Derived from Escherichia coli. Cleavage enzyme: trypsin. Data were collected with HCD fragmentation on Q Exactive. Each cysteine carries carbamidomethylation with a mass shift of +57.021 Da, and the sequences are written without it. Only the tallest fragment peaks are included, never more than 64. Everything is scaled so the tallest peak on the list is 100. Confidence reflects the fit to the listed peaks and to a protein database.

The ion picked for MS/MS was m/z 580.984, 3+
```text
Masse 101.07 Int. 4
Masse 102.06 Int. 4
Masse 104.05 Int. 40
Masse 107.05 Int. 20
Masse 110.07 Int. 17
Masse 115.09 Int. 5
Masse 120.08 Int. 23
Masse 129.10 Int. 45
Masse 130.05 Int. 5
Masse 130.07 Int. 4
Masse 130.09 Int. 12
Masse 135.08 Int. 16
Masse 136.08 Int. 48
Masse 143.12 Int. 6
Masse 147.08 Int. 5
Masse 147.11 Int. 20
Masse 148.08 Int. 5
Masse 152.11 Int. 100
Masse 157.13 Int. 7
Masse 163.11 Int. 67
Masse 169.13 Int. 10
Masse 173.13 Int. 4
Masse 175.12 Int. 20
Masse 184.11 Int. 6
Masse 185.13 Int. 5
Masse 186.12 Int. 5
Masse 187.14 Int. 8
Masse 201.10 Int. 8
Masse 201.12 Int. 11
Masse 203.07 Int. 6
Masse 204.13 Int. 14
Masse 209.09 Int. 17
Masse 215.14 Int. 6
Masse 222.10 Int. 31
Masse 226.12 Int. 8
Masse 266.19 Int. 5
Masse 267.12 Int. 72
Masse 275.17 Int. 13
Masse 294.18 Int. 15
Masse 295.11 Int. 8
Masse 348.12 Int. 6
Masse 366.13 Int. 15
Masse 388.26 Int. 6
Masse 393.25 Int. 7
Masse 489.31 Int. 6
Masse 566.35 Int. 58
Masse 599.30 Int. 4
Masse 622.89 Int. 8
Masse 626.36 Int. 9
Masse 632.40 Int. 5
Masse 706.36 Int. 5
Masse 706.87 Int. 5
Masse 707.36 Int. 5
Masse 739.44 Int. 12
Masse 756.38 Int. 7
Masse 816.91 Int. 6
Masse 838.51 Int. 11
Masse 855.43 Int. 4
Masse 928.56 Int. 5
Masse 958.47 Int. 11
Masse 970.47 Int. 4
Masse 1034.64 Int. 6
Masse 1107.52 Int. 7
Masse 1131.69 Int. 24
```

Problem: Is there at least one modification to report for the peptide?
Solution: Yes. Modification(s): crotonylation on K7.

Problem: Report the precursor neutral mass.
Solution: M = (m/z − 1.00728) × 3 = 1739.930 Da.

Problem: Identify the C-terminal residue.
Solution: Lysine (K)

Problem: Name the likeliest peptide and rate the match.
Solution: MYSDLPK[Crotonyl]VLHTLAGK
Match confidence: 0.99
Other possibilities: n/a

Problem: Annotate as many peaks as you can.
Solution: [(104.05, "imm(M)"), (110.07, "imm(H)"), (129.10, "y1-H2O"), (130.09, "y1-NH3"), (136.08, "imm(Y)"), (147.11, "y1"), (186.12, "y2-H2O"), (204.13, "y2"), (267.12, "a2"), (275.17, "y3"), (295.11, "b2"), (348.12, "YSD-H2O internal"), (366.13, "YSD internal"), (388.26, "y4"), (393.25, "PK[Crotonyl]V internal"), (489.31, "y5"), (566.35, "y10^2+"), (622.89, "y11^2+"), (626.36, "y6"), (739.44, "y7"), (838.51, "y8"), (1034.64, "y9"), (1131.69, "y10")]

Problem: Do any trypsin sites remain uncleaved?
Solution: Count: 0.

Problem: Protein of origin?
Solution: Bifunctional protein GlmU (glmU, P0ACC8), residues 19 to 33.